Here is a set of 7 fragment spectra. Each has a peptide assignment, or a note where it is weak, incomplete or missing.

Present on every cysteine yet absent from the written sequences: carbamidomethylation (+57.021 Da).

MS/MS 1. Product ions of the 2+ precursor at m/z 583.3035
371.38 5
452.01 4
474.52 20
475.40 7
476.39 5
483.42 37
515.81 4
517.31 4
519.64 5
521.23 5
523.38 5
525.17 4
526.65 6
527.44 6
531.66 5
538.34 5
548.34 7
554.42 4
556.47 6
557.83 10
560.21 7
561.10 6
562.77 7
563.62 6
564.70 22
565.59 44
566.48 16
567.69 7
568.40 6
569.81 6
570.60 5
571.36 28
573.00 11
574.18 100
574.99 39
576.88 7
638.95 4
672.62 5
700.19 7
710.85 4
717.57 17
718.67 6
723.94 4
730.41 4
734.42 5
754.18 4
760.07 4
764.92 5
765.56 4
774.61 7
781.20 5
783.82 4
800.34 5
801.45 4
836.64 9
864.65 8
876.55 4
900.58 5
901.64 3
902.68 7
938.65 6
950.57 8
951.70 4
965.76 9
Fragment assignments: y6 = 717.57, y7 +F = 864.65, y8 +T = 965.76, y8 2+ = 483.42, y8-H2O 2+ = 474.52, precursor-H2O 2+ = 574.18, y6 isotope = 718.67
Putative peptide: LSTFNQNSVR
How sure: low

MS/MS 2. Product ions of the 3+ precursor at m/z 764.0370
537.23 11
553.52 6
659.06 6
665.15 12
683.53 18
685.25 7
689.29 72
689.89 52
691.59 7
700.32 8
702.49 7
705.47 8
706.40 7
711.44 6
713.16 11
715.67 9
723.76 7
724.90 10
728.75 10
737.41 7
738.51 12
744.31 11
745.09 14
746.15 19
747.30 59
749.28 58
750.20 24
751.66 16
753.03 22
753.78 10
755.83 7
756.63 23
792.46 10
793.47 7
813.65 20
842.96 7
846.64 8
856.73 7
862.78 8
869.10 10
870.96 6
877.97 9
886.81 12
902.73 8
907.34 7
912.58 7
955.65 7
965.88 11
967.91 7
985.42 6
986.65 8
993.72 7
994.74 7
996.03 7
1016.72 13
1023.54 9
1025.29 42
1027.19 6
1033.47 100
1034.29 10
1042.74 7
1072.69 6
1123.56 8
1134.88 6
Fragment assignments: none made
Putative peptide: no confident match

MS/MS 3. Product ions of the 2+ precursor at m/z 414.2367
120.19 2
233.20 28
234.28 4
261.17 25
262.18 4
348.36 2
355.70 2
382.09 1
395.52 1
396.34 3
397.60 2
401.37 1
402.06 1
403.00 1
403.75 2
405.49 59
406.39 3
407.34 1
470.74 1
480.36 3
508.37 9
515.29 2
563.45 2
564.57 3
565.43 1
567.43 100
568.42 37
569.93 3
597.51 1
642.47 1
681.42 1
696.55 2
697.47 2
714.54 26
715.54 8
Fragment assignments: y4 = 480.36, y5 +S = 567.43, y6 +F = 714.54, b2 +IF = 261.17, b5-H2O = 564.57, a2 = 233.20, precursor-H2O 2+ = 405.49, b5-H2O isotope = 565.43, y5 isotope = 568.42, y6 isotope = 715.54
Putative peptide: IFSSFVK
How sure: medium

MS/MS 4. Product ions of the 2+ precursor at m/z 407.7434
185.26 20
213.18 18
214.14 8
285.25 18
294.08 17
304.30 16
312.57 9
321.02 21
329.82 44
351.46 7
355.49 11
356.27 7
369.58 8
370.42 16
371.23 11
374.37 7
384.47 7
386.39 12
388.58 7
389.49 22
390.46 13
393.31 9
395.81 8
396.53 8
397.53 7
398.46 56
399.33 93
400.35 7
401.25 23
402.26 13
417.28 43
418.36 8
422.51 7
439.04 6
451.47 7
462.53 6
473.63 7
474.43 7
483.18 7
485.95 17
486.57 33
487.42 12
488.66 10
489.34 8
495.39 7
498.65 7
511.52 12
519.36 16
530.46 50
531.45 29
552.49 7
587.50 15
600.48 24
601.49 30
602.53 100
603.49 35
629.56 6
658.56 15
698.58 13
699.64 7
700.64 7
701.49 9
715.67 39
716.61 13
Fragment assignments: y2 +ER = 304.30, y3 +L = 417.28, y4 +I = 530.46, y5 +Q = 658.56, y5 2+ = 329.82, y6 +G = 715.67, b3 +VGQ = 285.25, b5 +IL = 511.52, y3 isotope = 418.36, y6 isotope = 716.61
Putative peptide: VGQILER
How sure: medium

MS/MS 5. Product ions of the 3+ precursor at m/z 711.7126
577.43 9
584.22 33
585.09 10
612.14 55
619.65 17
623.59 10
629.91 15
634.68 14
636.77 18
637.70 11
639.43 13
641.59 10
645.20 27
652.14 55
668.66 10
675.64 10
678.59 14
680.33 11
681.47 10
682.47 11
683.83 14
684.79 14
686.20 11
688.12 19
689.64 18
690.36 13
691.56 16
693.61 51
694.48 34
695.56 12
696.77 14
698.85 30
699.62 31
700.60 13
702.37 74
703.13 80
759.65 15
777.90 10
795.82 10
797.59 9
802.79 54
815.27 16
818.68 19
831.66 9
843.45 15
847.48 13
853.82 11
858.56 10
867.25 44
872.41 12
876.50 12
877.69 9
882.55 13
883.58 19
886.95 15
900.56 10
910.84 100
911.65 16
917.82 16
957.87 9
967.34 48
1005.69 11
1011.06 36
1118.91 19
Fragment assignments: y11 2+ = 623.59, y12 2+ +G = 652.14, y13 2+ +T = 702.37, y15 2+ +SL = 802.79, y16 2+ +E = 867.25, y17 2+ +S = 910.84, y18 2+ +L = 967.34, b12 2+ = 612.14
Putative peptide: ISLSESLTGYTAVIHTLDGR
How sure: low

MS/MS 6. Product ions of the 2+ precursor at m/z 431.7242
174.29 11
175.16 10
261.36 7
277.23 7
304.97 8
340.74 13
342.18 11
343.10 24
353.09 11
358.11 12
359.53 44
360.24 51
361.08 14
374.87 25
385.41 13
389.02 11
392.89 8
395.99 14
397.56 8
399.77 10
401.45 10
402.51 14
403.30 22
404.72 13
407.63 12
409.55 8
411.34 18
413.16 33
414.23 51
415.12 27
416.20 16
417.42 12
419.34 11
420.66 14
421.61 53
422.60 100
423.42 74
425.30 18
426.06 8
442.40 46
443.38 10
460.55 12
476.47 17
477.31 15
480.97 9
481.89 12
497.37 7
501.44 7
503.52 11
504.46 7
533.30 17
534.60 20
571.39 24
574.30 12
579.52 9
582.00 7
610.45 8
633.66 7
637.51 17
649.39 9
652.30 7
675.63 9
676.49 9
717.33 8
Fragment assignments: y3 +PLR = 385.41, y4 +G = 442.40, y5 +E = 571.39, y5-H2O 2+ = 277.23, b4-H2O = 403.30, precursor-H2O 2+ = 422.60, y4 isotope = 443.38
Putative peptide: SGFEGPLR
How sure: medium

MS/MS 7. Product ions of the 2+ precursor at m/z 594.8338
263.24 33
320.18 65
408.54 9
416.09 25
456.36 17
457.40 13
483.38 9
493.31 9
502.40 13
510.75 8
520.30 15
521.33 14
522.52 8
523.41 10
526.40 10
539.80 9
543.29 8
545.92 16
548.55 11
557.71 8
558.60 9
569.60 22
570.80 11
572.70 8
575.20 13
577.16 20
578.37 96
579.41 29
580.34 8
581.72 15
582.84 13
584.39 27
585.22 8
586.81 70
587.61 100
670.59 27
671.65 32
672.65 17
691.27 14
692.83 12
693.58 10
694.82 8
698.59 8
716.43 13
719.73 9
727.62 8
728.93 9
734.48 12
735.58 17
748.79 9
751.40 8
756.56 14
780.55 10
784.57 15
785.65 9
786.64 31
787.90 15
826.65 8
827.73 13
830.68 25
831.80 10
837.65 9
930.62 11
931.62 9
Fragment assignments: none made
Putative peptide: no confident match

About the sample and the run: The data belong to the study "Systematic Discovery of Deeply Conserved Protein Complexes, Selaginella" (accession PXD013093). The sample was sourced from Selaginella moellendorffii. enzyme=trypsin. Mass spectrometer used: Orbitrap Fusion Lumos. Fragments were measured at unit resolution, so match them within 0.5 m/z.